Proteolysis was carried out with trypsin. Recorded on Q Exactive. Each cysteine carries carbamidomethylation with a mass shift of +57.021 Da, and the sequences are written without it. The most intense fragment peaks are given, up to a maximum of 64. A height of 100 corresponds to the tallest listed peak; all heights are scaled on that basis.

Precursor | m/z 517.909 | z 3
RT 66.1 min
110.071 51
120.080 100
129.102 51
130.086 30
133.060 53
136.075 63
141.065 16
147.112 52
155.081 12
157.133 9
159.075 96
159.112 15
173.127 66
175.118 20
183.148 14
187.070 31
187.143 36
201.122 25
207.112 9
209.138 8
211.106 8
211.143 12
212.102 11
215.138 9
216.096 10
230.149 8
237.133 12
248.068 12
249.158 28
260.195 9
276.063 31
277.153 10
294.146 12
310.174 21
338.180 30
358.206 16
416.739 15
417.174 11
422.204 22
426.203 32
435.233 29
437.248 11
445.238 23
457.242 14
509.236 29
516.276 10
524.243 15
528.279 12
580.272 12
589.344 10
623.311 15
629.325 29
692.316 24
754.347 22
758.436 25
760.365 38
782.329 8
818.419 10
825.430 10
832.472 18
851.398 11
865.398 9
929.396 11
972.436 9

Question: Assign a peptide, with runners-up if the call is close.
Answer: DASLHVFSDASGAM[Oxidation]K (secure)

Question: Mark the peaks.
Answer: 147.11 (y1), 294.15 (y2), 422.20 (y4), 509.24 (y5), 580.27 (y6), 782.33 (y8), 929.40 (y9), 187.07 (b2), 524.24 (b5), 623.31 (b6), 972.44 (b9), 129.10 (y1-H2O), 130.09 (y1-NH3), 230.15 (y2-CH4SO), 358.21 (y4-CH4SO), 445.24 (y5-CH4SO), 516.28 (y6-CH4SO), 865.40 (y9-CH4SO), 159.08 (a2), 216.10 (internal-ASG), 338.18 (internal-SLH), 437.25 (internal-SLHV), 110.07 (imm H), 120.08 (imm F)

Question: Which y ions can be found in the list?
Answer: y1, y2, y4, y5, y6, y8 and y9.